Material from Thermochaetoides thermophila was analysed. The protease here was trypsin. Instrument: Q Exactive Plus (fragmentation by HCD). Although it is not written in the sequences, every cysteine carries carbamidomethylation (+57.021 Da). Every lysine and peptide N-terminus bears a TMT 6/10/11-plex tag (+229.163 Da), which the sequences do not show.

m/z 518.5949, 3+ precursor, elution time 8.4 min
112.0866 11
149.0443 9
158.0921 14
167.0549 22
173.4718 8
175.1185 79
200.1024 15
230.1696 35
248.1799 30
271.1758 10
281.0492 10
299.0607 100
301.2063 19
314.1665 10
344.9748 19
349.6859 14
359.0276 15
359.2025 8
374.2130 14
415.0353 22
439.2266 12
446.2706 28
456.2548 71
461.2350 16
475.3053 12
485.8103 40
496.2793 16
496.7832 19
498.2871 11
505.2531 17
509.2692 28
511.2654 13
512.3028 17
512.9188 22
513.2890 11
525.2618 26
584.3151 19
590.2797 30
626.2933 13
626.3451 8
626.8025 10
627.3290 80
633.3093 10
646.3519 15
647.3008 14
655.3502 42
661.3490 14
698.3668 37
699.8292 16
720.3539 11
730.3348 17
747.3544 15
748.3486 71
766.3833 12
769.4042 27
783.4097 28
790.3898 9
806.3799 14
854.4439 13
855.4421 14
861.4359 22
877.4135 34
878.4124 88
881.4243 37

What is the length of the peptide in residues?
Residue count: 10.

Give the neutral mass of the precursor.
(m/z − 1.00728) × 3 = 1552.763 Da.

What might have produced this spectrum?
REYENQMAQR 0.99

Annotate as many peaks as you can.
112.0866 (imm(R-NH3)); 158.0921 (y1-NH3); 175.1185 (y1); 230.1696 (whole tag); 374.2130 (y3); 461.2350 (b5++); 498.2871 (b2-NH3); 505.2531 (y4); 512.9188 (p-NH3+++); 525.2618 (b6++); 633.3093 (y5); 661.3490 (b3-NH3); 730.3348 (y6-NH3); 747.3544 (y6); 790.3898 (b4-NH3)